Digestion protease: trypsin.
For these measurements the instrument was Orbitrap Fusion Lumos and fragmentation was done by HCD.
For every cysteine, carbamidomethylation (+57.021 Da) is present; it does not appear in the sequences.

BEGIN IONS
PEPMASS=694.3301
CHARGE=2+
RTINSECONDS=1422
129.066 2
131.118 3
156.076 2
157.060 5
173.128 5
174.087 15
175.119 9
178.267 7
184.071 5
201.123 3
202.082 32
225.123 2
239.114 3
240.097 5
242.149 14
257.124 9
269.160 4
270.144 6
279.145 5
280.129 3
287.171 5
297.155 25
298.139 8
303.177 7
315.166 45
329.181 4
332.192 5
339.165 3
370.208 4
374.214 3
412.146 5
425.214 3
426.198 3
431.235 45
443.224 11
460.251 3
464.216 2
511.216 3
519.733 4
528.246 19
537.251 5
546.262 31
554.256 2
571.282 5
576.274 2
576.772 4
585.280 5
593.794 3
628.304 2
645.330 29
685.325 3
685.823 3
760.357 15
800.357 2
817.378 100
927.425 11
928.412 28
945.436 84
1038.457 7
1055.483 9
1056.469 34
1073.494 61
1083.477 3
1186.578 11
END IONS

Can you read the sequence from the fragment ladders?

A neutral mass of 1386.646 Da follows from the precursor at m/z 694.3301 with charge 2+.

The y ladder begins at 19.018 (water plus a proton) and is read from the C-terminus:
y1 175.119: +156.101 = R
y2 303.177: +128.058 = Q
y3 374.214: +71.037 = A
y4 431.235: +57.021 = G
y5 546.262: +115.027 = D
y6 645.330: +99.068 = V
y7 760.357: +115.027 = D
y8 817.378: +57.021 = G
y9 945.436: +128.058 = Q
y10 1073.494: +128.058 = Q
y11 1186.578: +113.084 = L/I
Step from the last y ion to MH+: 201.07 = a gap (could be N + S, in either order)

From a start of one proton (1.007), the b ions read from the N-terminal end:
b2 202.082: +201.075 = a gap (could be N + S, in either order)
b3 315.166: +113.084 = L/I
b4 443.224: +128.058 = Q
b5 571.282: +128.058 = Q
b6 628.304: +57.022 = G

So far the sequence reads <gap 201.075>LQQGDVDGAQR, with masses in place of the unread parts. L = Leu or Ile.

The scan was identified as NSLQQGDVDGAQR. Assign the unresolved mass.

- NS: calculated 201.075, observed 201.075
Peptide mass: 1386.649 Da (calculated).

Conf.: 0.99
Annotation: int(GA) 129.07 | int(SL-CO) 173.13 | a2 174.09 | y1 175.12 | b2-H2O 184.07 | int(SL) 201.12 | b2 202.08 | int(LQ) 242.15 | int(QQ) 257.12 | a3 287.17 | b3-H2O 297.16 | b3-NH3 298.14 | y2 303.18 | b3 315.17 | int(SLQ) 329.18 | int(LQQ) 370.21 | y3 374.21 | b4-H2O 425.21 | b4-NH3 426.20 | y4 431.24 | b4 443.22 | y9-H2O++ 464.22 | y5-H2O 528.25 | y10++ 537.25 | y5 546.26 | b5-NH3 554.26 | b5 571.28 | y11-NH3++ 585.28 | y11++ 593.79 | b6 628.30 | y6 645.33 | parent-H2O++ 685.33 | parent-NH3++ 685.82 | y7 760.36 | y8-NH3 800.36 | y8 817.38 | y9-H2O 927.43 | y9-NH3 928.41 | y9 945.44 | y10-H2O 1055.48 | y10-NH3 1056.47 | y10 1073.49 | y11 1186.58